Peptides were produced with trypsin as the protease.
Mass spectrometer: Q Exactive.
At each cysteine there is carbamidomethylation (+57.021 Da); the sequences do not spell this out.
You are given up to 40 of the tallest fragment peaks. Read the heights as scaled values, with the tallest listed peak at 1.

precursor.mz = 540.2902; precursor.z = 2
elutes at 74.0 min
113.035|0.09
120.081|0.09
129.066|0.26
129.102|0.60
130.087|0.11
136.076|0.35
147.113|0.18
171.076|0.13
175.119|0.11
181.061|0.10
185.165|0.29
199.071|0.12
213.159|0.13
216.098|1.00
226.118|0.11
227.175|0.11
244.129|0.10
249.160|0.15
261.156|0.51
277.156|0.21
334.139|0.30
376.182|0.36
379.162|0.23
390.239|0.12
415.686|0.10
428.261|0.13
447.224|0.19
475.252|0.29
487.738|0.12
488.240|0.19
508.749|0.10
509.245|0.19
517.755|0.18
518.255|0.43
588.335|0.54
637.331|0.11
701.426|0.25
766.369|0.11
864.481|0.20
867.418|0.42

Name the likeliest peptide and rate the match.
- TNYLIVDNK, confident

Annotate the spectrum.
129.10: y1-H2O; 130.09: y1-NH3; 136.08: imm. Y; 147.11: y1; 185.17: int IV-CO; 199.07: b2-NH3; 213.16: int IV; 216.10: b2; 227.18: int LI; 244.13: y2-NH3; 249.16: int YL-CO; 261.16: y2; 277.16: int YL; 376.18: y3; 379.16: b3; 390.24: int YLI; 475.25: y4; 588.34: y5; 701.43: y6; 864.48: y7

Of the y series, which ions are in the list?
y1, y2, y3, y4, y5, y6 and y7.

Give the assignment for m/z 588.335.
Ion y5 is the peak at m/z 588.335: the last 5 residues (IVDNK), charge 1+.

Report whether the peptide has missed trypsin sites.
Zero missed sites.